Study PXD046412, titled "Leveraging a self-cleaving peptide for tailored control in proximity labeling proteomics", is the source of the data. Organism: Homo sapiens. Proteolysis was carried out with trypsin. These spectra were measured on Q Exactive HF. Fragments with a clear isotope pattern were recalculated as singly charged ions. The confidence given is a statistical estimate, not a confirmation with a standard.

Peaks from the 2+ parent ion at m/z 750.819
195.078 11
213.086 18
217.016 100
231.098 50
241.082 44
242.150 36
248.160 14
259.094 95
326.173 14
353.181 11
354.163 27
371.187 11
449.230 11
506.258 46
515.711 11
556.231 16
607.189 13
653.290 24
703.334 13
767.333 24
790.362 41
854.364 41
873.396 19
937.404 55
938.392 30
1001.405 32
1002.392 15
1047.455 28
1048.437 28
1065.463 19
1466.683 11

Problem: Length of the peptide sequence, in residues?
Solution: The peptide is 13 residues long.

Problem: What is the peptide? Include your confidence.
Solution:
1. EEIQM[+15.9949]SNM[+15.9949]GSNTK (confidence 99%)

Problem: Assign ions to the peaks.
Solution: b2 (259.094), y9-CH4SO (937.404), a2 (231.098), y5 (506.258), b2-H2O (241.082), y8-CH4SO (790.362), y8 (854.364), int. IQ (242.150), y9 (1001.405), b3-H2O (354.163), y7 (767.333), y6 (653.290), y10-CH4SO (1065.463), y10-H2O 2+ (556.231), y2 (248.160), y7-CH4SO (703.334), y4 (449.230)